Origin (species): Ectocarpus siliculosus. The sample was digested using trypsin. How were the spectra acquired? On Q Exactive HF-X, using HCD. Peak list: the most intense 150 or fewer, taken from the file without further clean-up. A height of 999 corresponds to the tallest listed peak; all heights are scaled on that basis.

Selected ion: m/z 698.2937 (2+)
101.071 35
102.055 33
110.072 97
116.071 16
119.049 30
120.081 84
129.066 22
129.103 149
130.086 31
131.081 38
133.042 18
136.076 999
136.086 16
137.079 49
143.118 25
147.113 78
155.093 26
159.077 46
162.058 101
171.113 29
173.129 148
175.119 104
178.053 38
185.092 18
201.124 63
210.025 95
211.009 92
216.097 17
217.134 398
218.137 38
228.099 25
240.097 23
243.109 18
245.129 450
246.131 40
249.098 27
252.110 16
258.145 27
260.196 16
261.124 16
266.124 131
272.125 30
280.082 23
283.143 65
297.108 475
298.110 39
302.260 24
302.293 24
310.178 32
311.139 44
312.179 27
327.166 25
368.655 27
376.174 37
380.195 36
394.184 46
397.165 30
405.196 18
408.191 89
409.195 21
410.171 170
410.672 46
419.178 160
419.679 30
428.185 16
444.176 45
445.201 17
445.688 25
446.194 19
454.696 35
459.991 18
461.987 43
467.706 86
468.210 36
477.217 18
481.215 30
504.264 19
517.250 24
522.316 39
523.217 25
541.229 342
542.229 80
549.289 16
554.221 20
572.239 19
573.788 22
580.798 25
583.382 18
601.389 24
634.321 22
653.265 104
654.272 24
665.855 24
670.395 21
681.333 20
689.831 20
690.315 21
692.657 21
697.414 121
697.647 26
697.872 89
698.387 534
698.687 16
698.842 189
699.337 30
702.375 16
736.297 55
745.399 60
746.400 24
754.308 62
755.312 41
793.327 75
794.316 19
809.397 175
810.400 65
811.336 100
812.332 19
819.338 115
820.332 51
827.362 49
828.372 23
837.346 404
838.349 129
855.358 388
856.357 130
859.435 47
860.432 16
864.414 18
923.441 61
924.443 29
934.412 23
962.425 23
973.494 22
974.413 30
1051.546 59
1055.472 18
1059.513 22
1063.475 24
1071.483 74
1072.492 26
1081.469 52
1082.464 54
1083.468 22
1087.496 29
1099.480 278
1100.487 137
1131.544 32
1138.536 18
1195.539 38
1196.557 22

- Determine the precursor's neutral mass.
  M = (m/z − 1.00728) × 2 = 1394.573 Da.

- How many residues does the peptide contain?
  Residue count: 12.

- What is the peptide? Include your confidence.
  - HQQSGDTTPFYD | secure

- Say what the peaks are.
  imm. Q	101.071
imm. H	110.072
imm. F	120.081
imm. Y	136.076
imm. Y 13C	137.079
int QS	216.097
int PF-CO	217.134
int PF-CO 13C	218.137
int PF	245.129
int PF 13C	246.131
b(2)-NH3	249.098
b(2)	266.124
int FY-CO	283.143
y(2)	297.108
y(2) 13C	298.110
int FY	311.139
b(7)-H2O++	368.655
b(3)-H2O	376.174
b(3)	394.184
int PFY	408.191
int PFY 13C	409.195
b(8)-H2O++	419.178
b(8)-H2O++ 13C	419.679
b(8)++	428.185
y(3)	444.176
b(9)-H2O++	467.706
b(9)-H2O++ 13C	468.210
b(4)	481.215
y(4)-H2O	523.217
y(4)	541.229
y(4) 13C	542.229
b(6)	653.265
b(6) 13C	654.272
b(7)-H2O	736.297
b(7)	754.308
b(7) 13C	755.312
a(8)	827.362
a(8) 13C	828.372
b(8)-H2O	837.346
b(8)-H2O 13C	838.349
b(8)	855.358
b(8) 13C	856.357
a(10)	1071.483
a(10) 13C	1072.492
b(10)-H2O	1081.469
b(10)-H2O 13C	1082.464
b(10)-H2O 13C2	1083.468
b(10)	1099.480
b(10) 13C	1100.487